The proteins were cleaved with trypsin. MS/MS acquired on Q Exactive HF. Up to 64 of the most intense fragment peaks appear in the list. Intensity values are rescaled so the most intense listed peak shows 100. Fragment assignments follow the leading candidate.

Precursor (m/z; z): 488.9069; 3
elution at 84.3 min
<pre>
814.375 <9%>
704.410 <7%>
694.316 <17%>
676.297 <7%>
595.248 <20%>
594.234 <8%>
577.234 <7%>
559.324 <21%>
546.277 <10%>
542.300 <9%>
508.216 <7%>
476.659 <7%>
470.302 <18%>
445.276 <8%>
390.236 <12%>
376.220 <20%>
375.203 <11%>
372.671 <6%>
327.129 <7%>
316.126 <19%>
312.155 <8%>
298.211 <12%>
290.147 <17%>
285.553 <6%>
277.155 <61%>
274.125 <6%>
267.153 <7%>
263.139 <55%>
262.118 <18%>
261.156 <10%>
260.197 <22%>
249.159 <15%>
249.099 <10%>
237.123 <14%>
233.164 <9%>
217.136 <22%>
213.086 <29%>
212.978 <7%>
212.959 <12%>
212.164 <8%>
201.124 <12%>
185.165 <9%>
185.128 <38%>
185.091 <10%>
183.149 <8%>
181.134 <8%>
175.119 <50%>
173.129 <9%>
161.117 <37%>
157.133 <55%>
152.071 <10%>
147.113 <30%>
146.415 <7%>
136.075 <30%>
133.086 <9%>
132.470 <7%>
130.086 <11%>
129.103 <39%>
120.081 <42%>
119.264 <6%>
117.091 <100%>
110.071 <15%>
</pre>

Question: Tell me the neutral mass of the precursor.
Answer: The m/z less the proton mass (1.00728), all multiplied by 3, is 1463.699 Da.

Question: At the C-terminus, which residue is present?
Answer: Residue: arginine (R).

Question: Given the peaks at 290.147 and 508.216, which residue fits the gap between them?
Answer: The gap is 218.069, which matches tryptophan (W) with dioxidation, residue mass 218.069.

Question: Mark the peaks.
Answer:
m/z 175.119: y1
m/z 290.147: y2
m/z 508.216: y3
m/z 595.248: y4
m/z 694.316: y5
m/z 185.128: b2
m/z 298.211: b3
m/z 445.276: b4
m/z 559.324: b5
m/z 577.234: y4-H2O
m/z 676.297: y5-H2O
m/z 542.300: b5-NH3
m/z 157.133: a2
m/z 312.155: internal PDV
m/z 327.129: internal NPD
m/z 375.203: internal LFN
m/z 120.081: imm(F)

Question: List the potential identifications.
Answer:
- LALFNPDVSW(+31.99)DR (prob. 90%)

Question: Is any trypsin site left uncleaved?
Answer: Count: 0.

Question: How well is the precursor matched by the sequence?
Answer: The error is -3.8 ppm relative to the theoretical m/z of 488.9088.

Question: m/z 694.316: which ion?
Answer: m/z 694.316 represents y5, namely the last 5 residues (VSWDR), charge 1+.

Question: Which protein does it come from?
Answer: Cytochrome c oxidase subunit NDUFA4 (NDUFA4, Q01321), residues 36 to 47.